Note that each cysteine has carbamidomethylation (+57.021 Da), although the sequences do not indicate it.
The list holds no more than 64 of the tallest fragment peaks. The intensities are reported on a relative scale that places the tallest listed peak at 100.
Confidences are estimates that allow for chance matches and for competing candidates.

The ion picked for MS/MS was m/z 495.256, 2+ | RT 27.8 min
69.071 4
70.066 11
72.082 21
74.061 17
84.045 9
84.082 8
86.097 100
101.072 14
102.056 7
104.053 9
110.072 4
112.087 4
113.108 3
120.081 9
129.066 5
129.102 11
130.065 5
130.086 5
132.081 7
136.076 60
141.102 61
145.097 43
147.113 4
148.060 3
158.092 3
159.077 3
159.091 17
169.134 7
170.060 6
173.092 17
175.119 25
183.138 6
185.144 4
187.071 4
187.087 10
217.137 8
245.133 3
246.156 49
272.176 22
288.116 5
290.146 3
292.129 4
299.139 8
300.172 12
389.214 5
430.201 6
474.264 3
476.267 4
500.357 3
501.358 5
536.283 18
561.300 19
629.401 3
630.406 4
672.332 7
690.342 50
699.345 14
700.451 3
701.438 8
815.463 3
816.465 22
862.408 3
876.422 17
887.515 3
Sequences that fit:
  IWESLDAR, 99%
Modifications: none
Calculated mass: 988.4978 Da
Explained intensity: 42%
From protein: Uncharacterized protein (MXAN_0656, Q1DEJ9)
Location: 380-387
Species: Myxococcus xanthus
Precursor neutral mass: 988.497 Da
Peak assignments:
175.119,y1 +R
246.156,y2 +A
474.264,y4 +LD
561.300,y5 +S
690.342,y6 +E
876.422,y7 +W
300.172,b2 +IW
158.092,y1-NH3
672.332,y6-H2O
430.201,y7-NH3^2
272.176,a2
84.045,imm(E-H2O)
86.097,imm(L/I)
102.056,imm(E)
112.087,imm(R-NH3)
159.091,imm(W)

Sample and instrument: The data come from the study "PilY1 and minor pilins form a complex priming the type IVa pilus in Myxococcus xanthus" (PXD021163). Source species: Myxococcus xanthus DK 1622. Sample details: strain: DK1622 derivative. The proteins underwent trypsin digestion. Spectra were acquired on Q Exactive.